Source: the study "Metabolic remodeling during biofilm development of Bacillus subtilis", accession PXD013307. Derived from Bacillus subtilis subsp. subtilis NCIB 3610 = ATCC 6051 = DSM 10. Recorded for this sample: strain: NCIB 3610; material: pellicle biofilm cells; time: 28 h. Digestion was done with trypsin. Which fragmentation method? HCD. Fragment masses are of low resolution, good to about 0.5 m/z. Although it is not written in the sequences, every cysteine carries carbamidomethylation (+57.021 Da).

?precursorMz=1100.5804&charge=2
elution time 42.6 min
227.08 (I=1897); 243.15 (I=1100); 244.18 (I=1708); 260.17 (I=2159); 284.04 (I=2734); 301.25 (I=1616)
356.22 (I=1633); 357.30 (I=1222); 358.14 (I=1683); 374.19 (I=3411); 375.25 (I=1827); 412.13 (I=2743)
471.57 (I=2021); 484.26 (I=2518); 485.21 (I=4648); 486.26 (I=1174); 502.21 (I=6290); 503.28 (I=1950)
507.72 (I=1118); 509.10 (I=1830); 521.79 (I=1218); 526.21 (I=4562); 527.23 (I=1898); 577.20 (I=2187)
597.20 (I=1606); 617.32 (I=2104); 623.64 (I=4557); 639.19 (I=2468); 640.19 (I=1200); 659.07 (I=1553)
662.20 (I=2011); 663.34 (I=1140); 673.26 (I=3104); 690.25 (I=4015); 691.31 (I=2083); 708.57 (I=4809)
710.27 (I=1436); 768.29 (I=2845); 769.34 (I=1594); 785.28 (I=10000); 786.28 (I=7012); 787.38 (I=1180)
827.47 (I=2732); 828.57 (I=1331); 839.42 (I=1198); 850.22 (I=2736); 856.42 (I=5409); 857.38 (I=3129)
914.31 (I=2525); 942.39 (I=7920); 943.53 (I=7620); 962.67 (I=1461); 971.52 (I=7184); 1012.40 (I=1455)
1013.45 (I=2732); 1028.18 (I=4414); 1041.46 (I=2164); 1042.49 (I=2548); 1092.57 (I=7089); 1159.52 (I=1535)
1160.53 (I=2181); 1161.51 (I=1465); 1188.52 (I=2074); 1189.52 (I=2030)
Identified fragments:
260.17,y2
374.19,y3
502.21,y4
617.32,y5
785.28,y7
856.42,y8
1012.40,y10
1159.52,y11
244.18,b2
577.20,b5
690.25,b6
827.47,b7
942.39,b8
1041.46,b9
1188.52,b10
708.57,b13^2
356.22,y3-18
484.26,y4-18
485.21,y4-17
768.29,y7-17
227.08,b2-17
673.26,b6-17
1013.45,a9
1160.53,a10
486.26,y4-17 M+1
503.28,y4 M+1
691.31,b6 M+1
769.34,y7-17 M+1
828.57,b7 M+1
857.38,y8 M+1
Rank 1: SRYGLIHDVFGVAPADQNIK
Match probability: 0.99
PTMs: none; Monoisotopic mass: 2199.1437 Da; Intensity explained: 51%; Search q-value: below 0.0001; Taxon: Bacillus subtilis; Observed mass: 2199.146 Da; Stretches of unproven order: S1-R2, Y3-L5, G11-V12, P14-A15, I19-K20